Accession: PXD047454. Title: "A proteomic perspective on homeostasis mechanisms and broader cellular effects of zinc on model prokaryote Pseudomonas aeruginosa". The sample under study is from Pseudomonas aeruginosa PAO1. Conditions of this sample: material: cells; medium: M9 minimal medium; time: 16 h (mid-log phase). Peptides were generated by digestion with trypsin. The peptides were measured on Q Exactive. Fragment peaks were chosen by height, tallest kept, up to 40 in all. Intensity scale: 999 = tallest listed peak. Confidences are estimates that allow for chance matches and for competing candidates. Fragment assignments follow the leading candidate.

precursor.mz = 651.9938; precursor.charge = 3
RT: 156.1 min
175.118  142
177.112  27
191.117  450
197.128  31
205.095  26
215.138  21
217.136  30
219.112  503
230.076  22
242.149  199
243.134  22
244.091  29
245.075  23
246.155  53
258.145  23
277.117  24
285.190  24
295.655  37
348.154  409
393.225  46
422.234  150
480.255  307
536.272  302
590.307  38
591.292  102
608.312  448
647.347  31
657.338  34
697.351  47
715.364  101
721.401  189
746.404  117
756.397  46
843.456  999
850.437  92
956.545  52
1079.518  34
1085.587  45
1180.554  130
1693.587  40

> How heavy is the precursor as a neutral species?
By the relation M = (m/z − 1.00728) × 3, M is 1952.960 Da.

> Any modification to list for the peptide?
Modifications to report: none.

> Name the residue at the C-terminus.
R, arginine.

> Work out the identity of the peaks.
175.118 is y(1); 242.149 is b(3); 246.155 is y(2); 295.655 is y(5)-H2O^2+; 393.225 is y(3); 480.255 is y(4); 590.307 is y(5)-H2O; 591.292 is y(5)-NH3; 608.312 is y(5); 657.338 is b(8)-H2O; 721.401 is y(6); 756.397 is b(9)-H2O; 850.437 is y(7); 1180.554 is y(10)

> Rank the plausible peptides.
AGLAGTGFVTDNELQSFAR 0.99

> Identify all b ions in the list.
b3.

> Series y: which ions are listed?
y1, y2, y3, y4, y5, y6, y7 and y10.

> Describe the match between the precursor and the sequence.
A theoretical m/z of 651.9937 puts the error at +0.2 ppm.

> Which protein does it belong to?
Periplasmic chaperone PpiD (ppiD, Q9I2T8), residues 165 to 183.